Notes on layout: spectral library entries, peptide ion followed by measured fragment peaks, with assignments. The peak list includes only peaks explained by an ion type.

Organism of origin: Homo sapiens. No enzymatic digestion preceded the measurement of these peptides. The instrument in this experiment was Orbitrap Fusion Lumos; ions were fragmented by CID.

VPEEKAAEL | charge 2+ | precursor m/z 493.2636
<169.133, 1> (a2+)
<197.128, 3> (b2+)
<227.102, 1> (int(PE))
<243.133, 3> (y2-H2O+)
<326.170, 1> (b3+)
<418.710, 1> (b8-H2O++)
<419.212, 2> (b8-H2O++ 13C)
<427.716, 5> (b8++)
<434.724, 2> (y8-H2O++)
<443.729, 100> (y8++)
<531.311, 2> (y5+)
<660.356, 4> (y6+)
<725.383, 3> (b7+)
<771.388, 2> (y7-H2O+)
<789.398, 13> (y7+)
<854.425, 5> (b8+)
<886.451, 6> (y8+)
Assignment confidence: almost certain, 99%

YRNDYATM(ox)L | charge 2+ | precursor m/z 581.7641
<215.138, 8> (y2-CH4SO+)
<249.089, 6> (int(TM(ox)))
<279.136, 26> (y2+)
<380.184, 30> (y3+)
<433.210, 8> (y4-H2O+)
<451.221, 20> (y4+)
<507.209, 100> (b8-H2O++)
<516.214, 81> (b8++)
<549.237, 17> (b4+)
<549.764, 33> (p-CH4SO++)
<614.285, 9> (y5+)
<712.303, 42> (b5+)
<783.341, 68> (b6+)
<866.377, 10> (b7-H2O+)
<884.388, 59> (b7+)
<1031.422, 10> (b8+)
Assignment confidence: almost certain, 99%

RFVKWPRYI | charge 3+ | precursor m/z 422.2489
<159.091, 4> (W immonium)
<274.663, 11> (y4++)
<350.207, 12> (b5-H2O++)
<350.700, 11> (b5-NH3++)
<359.188, 22> (y5-NH3++)
<359.213, 54> (b5++)
<367.702, 13> (y5++)
<403.245, 10> (b3+)
<481.280, 10> (y7++)
<531.339, 31> (b4+)
<548.318, 100> (y4+)
<699.405, 49> (b5-H2O+)
<734.397, 10> (y5+)
Assignment confidence: almost certain, 99%